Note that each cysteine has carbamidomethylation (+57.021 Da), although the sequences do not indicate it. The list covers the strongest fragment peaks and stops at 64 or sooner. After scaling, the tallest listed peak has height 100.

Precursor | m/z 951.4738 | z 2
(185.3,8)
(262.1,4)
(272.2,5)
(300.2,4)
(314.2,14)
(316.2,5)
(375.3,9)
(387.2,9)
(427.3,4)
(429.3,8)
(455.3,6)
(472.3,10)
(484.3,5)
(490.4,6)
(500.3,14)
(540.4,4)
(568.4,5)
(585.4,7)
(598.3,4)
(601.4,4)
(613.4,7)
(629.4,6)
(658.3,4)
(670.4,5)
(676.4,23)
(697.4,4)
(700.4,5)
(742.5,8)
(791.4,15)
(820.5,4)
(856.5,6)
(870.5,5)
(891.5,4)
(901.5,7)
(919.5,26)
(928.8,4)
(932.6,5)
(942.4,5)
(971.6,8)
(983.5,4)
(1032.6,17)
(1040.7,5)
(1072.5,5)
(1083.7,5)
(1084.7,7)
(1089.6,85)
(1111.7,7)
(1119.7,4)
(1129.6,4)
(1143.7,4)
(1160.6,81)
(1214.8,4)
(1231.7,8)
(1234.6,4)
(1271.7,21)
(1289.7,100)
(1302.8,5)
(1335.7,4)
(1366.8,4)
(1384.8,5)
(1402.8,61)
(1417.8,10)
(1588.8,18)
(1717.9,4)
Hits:
1. LAEWLEAGLQDWDISR, 99%
Modifications: none | Calculated monoisotopic mass: 1900.9319 Da | Intensity explained: 76% | Cleavages seen: 13 of 15 | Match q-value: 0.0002 | Measured neutral mass: 1900.933 Da | Order taken from the database: L1-A2, S15-R16
Annotation:
(185.3,8) [b2+]
(262.1,4) [y2+]
(272.2,5) [unknown]
(300.2,4) [unknown]
(314.2,14) [b3+]
(316.2,5) [unknown]
(375.3,9) [y3+]
(387.2,9) [unknown]
(427.3,4) [unknown]
(429.3,8) [unknown]
(455.3,6) [unknown]
(472.3,10) [a4+ or y4-H2O+]
(484.3,5) [unknown]
(490.4,6) [y4+]
(500.3,14) [b4+]
(540.4,4) [unknown]
(568.4,5) [unknown]
(585.4,7) [a5+]
(598.3,4) [unknown]
(601.4,4) [unknown]
(613.4,7) [b5+]
(629.4,6) [unknown]
(658.3,4) [y5-H2O+]
(670.4,5) [unknown]
(676.4,23) [y5+]
(697.4,4) [unknown]
(700.4,5) [unknown]
(742.5,8) [b6+]
(791.4,15) [y6+]
(820.5,4) [unknown]
(856.5,6) [unknown]
(870.5,5) [b8+]
(891.5,4) [unknown]
(901.5,7) [y7-H2O+]
(919.5,26) [y7+]
(928.8,4) [unknown]
(932.6,5) [unknown]
(942.4,5) [unknown]
(971.6,8) [unknown]
(983.5,4) [b9+]
(1032.6,17) [y8+]
(1040.7,5) [unknown]
(1072.5,5) [y9-NH3+]
(1083.7,5) [a10+]
(1084.7,7) [unknown]
(1089.6,85) [y9+]
(1111.7,7) [b10+]
(1119.7,4) [unknown]
(1129.6,4) [unknown]
(1143.7,4) [y10-NH3+]
(1160.6,81) [y10+]
(1214.8,4) [unknown]
(1231.7,8) [unknown]
(1234.6,4) [unknown]
(1271.7,21) [y11-H2O+]
(1289.7,100) [y11+]
(1302.8,5) [unknown]
(1335.7,4) [unknown]
(1366.8,4) [unknown]
(1384.8,5) [unknown]
(1402.8,61) [y12+]
(1417.8,10) [unknown]
(1588.8,18) [y13+]
(1717.9,4) [y14+]

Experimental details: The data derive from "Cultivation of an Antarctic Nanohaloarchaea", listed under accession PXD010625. The sample: run type: fraction series; organism: Candidatus Nanohaloarchaeum antarcticus with Halorubrum lacusprofundi (enrichment co-culture); material: cells (whole cell protein extract); extract: SDS-PAGE gel slice, in-gel trypsin digest; fraction: gel slice 52-95 kDa. Proteins were cut into peptides with trypsin. Instrument | Orbitrap Fusion Lumos. Fragments were measured at unit resolution, so match them within 0.5 m/z.